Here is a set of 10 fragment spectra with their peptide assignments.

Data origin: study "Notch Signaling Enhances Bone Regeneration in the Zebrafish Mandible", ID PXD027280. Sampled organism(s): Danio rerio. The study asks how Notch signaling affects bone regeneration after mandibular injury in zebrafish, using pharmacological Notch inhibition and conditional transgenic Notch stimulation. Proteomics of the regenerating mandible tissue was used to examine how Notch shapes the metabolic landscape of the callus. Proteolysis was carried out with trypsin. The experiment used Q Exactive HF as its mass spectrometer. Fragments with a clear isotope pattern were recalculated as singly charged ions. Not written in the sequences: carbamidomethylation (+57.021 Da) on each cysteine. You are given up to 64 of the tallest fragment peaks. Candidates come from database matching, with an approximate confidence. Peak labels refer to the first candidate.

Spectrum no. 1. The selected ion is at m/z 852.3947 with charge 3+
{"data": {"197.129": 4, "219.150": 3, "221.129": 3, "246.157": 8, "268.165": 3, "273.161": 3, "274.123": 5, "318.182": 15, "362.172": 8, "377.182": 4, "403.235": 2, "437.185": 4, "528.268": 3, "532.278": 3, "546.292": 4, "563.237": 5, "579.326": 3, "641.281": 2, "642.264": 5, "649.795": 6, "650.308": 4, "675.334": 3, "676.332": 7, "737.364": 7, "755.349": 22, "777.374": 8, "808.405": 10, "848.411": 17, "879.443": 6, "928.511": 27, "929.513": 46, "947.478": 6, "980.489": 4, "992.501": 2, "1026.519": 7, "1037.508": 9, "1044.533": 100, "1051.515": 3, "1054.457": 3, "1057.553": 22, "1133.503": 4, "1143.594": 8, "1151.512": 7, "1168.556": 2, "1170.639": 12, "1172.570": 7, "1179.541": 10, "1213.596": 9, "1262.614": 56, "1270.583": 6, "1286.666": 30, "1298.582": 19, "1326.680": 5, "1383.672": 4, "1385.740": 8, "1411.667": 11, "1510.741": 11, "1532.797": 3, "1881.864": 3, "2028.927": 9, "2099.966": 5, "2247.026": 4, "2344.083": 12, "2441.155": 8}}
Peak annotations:
246.157,y2
579.326,y5
1262.614,y11
1881.864,y16
2028.927,y17
2099.966,y18
2247.026,y19
2344.083,y20
2441.155,y21
Proposed sequence: GGPPFAFVEFEDPRDAEDAVYAR
Probability correct: 90%
Not ruled out: none in contention
Mods: none | Bond coverage: 9 of 22 | Species: Danio rerio | Observed mass: 2554.162 Da | Residues the ladder does not order: V8-D12, P13-D18, A19-Y21, A22-R23

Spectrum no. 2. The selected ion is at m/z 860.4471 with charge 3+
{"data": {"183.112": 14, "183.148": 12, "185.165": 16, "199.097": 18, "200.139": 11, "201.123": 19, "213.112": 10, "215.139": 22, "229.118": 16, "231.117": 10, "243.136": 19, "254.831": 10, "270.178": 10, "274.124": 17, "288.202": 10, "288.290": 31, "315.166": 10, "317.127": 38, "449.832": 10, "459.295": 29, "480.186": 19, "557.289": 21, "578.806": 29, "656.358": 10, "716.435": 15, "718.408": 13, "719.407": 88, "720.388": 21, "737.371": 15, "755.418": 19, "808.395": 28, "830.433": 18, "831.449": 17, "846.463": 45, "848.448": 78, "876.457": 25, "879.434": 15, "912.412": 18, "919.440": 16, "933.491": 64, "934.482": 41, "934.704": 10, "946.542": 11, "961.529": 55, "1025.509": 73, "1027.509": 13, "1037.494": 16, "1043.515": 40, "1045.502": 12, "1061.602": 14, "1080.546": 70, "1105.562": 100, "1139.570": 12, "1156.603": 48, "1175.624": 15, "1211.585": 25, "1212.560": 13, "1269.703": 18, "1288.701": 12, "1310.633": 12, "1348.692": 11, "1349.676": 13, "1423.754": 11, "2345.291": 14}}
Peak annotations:
459.295,y4
716.435,y7
876.457,y8
912.412,b9-H2O
933.491,y9
1025.509,b10-H2O
1043.515,b10
1080.546,y10
1105.562,y20++
1139.570,b11-NH3
1156.603,b11
1211.585,y11
1269.703,b12
1423.754,y13
Proposed sequence: QGLAECLGTLILVMFGCGSLAQLK
Probability correct: 90%
Not ruled out: none in contention
Mods: only the fixed ones | Bond coverage: 10 of 23 | Species: Danio rerio | Observed mass: 2578.319 Da | Residues the ladder does not order: Q1-A4, E5-L10, G18-L20, A21-K24

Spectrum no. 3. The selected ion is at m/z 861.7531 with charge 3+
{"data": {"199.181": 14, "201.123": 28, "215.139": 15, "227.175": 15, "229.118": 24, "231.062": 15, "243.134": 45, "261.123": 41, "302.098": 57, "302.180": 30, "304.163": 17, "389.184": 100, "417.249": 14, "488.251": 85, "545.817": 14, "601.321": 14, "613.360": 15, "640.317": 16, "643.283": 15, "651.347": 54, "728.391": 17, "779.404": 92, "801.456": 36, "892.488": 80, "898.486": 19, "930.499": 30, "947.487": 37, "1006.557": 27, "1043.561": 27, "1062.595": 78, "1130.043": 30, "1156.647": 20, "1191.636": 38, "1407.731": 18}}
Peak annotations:
231.062,b2
302.098,b3
304.163,y2
417.249,y3
651.347,y5
779.404,y6
892.488,y7
1062.595,y9
1191.636,y10
Proposed sequence: DDAVELIEYEGSAEGLIQSFIER
Probability correct: 90%
Not ruled out: none in contention
Mods: none | Bond coverage: 9 of 22 | Species: Danio rerio | Observed mass: 2582.237 Da | Residues the ladder does not order: V4-A13, G15-L16, S19-F20, E22-R23

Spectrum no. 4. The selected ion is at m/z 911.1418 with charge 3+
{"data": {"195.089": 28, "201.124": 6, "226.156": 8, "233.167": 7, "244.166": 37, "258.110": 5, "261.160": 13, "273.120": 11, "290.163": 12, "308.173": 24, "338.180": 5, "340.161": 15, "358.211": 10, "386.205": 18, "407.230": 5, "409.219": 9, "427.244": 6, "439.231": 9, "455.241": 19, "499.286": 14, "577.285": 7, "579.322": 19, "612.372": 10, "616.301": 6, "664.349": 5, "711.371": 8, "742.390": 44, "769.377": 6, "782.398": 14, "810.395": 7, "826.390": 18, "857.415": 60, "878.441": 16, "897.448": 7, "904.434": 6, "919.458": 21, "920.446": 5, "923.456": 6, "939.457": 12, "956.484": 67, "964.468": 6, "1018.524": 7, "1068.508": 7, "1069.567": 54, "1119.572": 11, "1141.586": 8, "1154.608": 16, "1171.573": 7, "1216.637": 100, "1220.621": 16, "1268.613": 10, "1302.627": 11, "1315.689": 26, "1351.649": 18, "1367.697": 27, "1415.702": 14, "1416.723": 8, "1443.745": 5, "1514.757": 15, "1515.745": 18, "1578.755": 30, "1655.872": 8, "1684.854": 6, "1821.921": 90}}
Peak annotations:
201.124,int(LS)
233.167,int(FL-CO)
261.160,int(FL)
273.120,b3
290.163,y5++
338.180,y2
340.161,int(PNQ)
358.211,a4
386.205,b4
409.219,y3
439.231,int(PNQV)
499.286,b5
579.322,y5
612.372,b6
742.390,y6
857.415,y7
939.457,y8-NH3
956.484,y8
1069.567,y9
1216.637,y10
1315.689,y11
1416.723,b13
1443.745,y12
Proposed sequence: ASNLLLSYTNPNQVFLVDYGLAYR
Probability correct: 99%
Not ruled out: none in contention
Mods: none | Bond coverage: 14 of 23 | Species: Danio rerio | Observed mass: 2730.404 Da | Residues the ladder does not order: A1-N3, S7-N12, G20-L21, Y23-R24

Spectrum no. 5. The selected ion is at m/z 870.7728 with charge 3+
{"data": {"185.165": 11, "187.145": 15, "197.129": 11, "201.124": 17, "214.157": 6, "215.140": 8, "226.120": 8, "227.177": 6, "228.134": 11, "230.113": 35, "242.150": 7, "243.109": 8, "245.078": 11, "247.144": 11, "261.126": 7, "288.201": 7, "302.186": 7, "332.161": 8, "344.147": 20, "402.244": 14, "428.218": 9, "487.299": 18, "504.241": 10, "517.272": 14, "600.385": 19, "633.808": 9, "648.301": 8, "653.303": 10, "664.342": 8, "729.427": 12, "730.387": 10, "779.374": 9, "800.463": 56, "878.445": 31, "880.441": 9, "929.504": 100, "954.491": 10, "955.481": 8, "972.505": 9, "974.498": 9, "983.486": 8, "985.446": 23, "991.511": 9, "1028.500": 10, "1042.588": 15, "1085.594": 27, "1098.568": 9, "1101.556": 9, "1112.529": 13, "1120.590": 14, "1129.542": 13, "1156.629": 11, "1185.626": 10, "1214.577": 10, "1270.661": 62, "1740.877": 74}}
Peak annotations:
242.150,int(LAG)
288.201,y2
487.299,y4
600.385,y5
653.303,b6
729.427,y6
800.463,y7
929.504,y8
985.446,b9
1042.588,y9
1156.629,y10
1270.661,y11
Proposed sequence: YSAM(ox)LAGFQNQINNLEAELAQLR
Probability correct: 99%
Not ruled out: none in contention
Mods: oxidation on M4 | Bond coverage: 11 of 22 | Species: Danio rerio | Observed mass: 2609.297 Da | Residues the ladder does not order: Y1-A6, G7-Q9, N10-I12, A20-Q21, L22-R23

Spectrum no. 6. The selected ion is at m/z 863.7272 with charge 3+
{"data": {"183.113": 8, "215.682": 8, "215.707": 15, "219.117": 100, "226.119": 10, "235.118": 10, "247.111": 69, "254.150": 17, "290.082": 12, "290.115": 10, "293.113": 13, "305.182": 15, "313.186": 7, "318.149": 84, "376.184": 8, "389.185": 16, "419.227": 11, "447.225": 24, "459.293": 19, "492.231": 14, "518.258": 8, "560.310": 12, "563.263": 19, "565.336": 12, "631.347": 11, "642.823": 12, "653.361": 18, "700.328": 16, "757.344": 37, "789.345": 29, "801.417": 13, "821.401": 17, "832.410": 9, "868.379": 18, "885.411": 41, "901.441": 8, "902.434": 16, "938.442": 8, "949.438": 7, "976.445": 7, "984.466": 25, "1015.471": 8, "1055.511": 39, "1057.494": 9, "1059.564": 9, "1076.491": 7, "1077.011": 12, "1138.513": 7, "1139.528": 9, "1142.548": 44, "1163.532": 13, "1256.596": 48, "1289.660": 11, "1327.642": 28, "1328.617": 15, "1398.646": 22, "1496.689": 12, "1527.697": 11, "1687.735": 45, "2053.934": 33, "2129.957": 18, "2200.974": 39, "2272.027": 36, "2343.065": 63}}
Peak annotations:
183.113,b2-CH4SO
219.117,a2
247.111,b2
254.150,b3-CH4SO
290.082,int(CE)
313.186,int(VAAA)
318.149,b3
389.185,b4
492.231,y4
563.263,y5
700.328,y6
757.344,y7
789.345,b8
868.379,y8-NH3
885.411,y8
902.434,b9
949.438,y18-NH3++
984.466,y9
1055.511,y10
1142.548,y11
1163.532,y23-NH3++
1256.596,y12
1327.642,y13
1398.646,y14
1527.697,y15
1687.735,y16
2129.957,y20
2200.974,y21
2272.027,y22
2343.065,y23
Proposed sequence: M(ox)VAAATNNLCEAANSAVQGHASEEK
Probability correct: 99%
Not ruled out: none in contention
Mods: oxidation on M1 | Bond coverage: 18 of 24 | Species: Danio rerio | Observed mass: 2588.160 Da | Residues the ladder does not order: M1-V2, T6-N8, S22-K25

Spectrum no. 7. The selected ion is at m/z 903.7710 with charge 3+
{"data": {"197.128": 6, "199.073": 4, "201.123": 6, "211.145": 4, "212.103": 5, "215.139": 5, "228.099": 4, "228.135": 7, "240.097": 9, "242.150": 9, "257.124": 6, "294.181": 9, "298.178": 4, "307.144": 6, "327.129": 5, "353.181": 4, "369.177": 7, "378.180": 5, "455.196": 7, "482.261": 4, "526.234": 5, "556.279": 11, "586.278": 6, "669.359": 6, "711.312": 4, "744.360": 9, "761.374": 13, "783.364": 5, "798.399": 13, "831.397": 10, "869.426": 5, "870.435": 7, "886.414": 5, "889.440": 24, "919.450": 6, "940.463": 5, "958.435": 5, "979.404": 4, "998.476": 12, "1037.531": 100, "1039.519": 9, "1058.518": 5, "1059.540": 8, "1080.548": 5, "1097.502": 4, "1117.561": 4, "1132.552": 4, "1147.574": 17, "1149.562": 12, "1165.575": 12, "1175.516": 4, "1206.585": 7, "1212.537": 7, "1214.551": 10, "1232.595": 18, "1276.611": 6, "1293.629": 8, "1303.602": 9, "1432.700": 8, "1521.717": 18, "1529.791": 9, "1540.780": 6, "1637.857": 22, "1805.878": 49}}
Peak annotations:
215.139,a2
294.181,y2
369.177,int(PAAE)
482.261,int(PAAEL)
556.279,y4
586.278,b5
669.359,y5
783.364,b7-H2O
798.399,y6
869.426,y7
940.463,y8
998.476,y18++
1037.531,y9
1117.561,y20-H2O++
1147.574,y10-H2O
1165.575,y10
1175.516,b11
1276.611,y11-NH3
1293.629,y11
Proposed sequence: ELTNQQSSSAEQLQQPAAELFDFK
Probability correct: 99%
Not ruled out: none in contention
Mods: none | Bond coverage: 12 of 23 | Species: Danio rerio | Observed mass: 2708.291 Da | Residues the ladder does not order: E1-Q5, S7-E11, Q12-L13, F21-D22, F23-K24

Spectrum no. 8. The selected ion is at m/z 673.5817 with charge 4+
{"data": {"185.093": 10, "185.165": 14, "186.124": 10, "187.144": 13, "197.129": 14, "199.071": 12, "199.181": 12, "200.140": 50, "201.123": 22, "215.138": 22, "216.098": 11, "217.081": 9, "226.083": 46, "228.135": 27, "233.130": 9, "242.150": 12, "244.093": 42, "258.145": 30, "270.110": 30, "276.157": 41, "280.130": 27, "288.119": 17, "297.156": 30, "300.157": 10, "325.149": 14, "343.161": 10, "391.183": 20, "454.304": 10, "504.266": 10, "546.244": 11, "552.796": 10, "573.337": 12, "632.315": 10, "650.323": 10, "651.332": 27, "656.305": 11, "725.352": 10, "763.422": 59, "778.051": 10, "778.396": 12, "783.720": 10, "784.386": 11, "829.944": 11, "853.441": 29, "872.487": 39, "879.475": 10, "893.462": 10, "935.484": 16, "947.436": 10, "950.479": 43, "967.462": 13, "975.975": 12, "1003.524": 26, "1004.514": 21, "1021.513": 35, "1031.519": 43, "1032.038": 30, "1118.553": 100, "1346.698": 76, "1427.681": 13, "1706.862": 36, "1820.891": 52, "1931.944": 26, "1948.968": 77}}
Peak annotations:
216.098,a2
226.083,b2-H2O
242.150,int(IQ)
244.093,b2
258.145,y2-H2O
270.110,int(GTE-H2O)
276.157,y2
288.119,int(GTE)
300.157,int(GEI)
325.149,b3-H2O
343.161,b3
391.183,y3
504.266,y4
650.323,y16+++
651.332,y5
725.352,b7-H2O
783.720,y20+++
853.441,y14++
893.462,y7
950.479,y8
1003.524,y9-H2O
1021.513,y9
1031.519,y17++
1820.891,y15
1931.944,y16-NH3
1948.968,y16
Proposed sequence: ENVGTEIQDFRPHFAGEIFLDEK
Probability correct: 99%
Not ruled out: none in contention
Mods: none | Bond coverage: 13 of 22 | Species: Danio rerio | Observed mass: 2690.298 Da | Residues the ladder does not order: E1-N2, G4-E6, F10-F14, E17-I18, E22-K23

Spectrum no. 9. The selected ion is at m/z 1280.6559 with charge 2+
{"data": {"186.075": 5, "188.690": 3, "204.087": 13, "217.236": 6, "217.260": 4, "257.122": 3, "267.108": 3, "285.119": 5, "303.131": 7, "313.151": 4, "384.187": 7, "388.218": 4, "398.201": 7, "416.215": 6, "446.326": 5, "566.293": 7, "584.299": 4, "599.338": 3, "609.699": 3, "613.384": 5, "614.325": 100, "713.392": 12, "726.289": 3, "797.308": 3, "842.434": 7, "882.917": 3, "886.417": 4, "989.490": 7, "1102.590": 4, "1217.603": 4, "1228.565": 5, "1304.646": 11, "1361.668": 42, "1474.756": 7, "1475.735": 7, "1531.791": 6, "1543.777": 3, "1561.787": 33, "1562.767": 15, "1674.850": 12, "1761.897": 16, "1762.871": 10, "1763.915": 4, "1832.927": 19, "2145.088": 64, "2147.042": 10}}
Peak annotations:
285.119,b4-H2O
303.131,b4
313.151,int(PSQ)
384.187,int(PSQA)
388.218,a5
398.201,b5-H2O
416.215,b5
584.299,int(PSQASL)
614.325,y6
713.392,y7
842.434,y8
886.417,b10
989.490,y9
1102.590,y10
1217.603,y11
1304.646,y12
1361.668,y13
1474.756,y14
1543.777,y15-H2O
1561.787,y15
1674.850,y16
1761.897,y17
1832.927,y18
2145.088,y21
Proposed sequence: GSSALPSQASLSIGSDLFEVPSGPTR
Probability correct: 90%
Not ruled out: none in contention
Mods: none | Bond coverage: 15 of 25 | Species: Danio rerio | Observed mass: 2559.297 Da | Residues the ladder does not order: G1-A4, P6-Q8, P21-R26

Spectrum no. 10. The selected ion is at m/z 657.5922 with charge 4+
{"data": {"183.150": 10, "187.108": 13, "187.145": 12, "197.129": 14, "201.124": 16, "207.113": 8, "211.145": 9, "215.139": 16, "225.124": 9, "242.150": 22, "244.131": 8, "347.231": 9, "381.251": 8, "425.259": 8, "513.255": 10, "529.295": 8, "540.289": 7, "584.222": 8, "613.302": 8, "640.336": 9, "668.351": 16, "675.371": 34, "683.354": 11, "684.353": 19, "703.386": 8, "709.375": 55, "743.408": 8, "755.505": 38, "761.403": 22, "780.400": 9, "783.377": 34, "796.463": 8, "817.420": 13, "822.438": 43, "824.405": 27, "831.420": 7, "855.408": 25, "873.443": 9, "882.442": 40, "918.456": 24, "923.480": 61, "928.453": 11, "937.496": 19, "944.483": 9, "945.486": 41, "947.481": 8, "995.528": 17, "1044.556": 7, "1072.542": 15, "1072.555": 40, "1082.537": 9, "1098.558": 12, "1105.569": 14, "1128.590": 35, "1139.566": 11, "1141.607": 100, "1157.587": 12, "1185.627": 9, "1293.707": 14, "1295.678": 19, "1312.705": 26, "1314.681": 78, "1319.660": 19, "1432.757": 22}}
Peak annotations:
187.108,a2
187.145,y3++
513.255,y9++
761.403,y7
1082.537,y10
1141.607,y21-H2O++
1319.660,b12
1432.757,b13
Proposed sequence: DVIGIAHHPHQNLIGTYSEDGLLK
Probability correct: 90%
Not ruled out: none in contention
Mods: none | Bond coverage: 6 of 23 | Species: Danio rerio | Observed mass: 2626.340 Da | Residues the ladder does not order: D1-N12, T16-Y17, S18-G21, L22-K24